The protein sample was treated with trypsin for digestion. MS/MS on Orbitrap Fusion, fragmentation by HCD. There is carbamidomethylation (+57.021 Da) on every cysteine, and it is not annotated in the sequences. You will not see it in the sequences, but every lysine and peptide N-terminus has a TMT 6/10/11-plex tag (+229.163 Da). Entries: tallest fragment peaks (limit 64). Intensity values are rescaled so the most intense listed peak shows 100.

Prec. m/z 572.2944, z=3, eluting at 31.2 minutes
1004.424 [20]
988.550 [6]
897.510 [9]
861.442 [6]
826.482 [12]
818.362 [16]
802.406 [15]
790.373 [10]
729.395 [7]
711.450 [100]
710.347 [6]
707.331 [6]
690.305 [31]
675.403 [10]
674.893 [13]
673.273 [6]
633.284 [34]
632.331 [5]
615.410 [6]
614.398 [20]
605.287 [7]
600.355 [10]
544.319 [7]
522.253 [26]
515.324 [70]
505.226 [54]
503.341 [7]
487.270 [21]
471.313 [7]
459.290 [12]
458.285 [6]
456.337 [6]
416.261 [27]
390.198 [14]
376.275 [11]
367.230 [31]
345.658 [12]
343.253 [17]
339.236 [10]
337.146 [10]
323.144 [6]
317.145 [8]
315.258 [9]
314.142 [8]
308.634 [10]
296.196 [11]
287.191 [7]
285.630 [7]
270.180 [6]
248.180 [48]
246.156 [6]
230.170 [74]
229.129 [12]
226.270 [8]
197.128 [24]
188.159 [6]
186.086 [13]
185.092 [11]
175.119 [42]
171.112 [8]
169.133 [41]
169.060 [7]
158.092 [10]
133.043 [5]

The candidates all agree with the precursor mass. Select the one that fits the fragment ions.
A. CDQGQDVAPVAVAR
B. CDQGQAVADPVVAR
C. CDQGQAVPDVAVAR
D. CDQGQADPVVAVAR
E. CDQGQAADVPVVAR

The answer is CDQGQADPVVAVAR, option D. Looking at matched b and y ions, we get 10 for A, 9 for B, 11 for C, 14 for D and 9 for E.

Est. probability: 99%
Annotated peaks: 711.45: y7, 230.17: whole tag, 515.32: y5, 505.23: b2, 175.12: y1, 169.13: int. PV-CO, 633.28: b3, 367.23: int. PVVA, 690.31: b4, 416.26: y4, 197.13: int. PV, 614.40: y6, 1004.42: b7, 818.36: b5, 390.20: b1, 186.09: int. QG, 826.48: y8, 229.13: y2-NH3, 296.20: int. PVV, 158.09: y1-NH3, 790.37: a5, 897.51: y9, 171.11: int. VA, 605.29: a3, 246.16: y2, 673.27: b4-NH3, 270.18: int. VVA, 133.04: Imm-C(cam)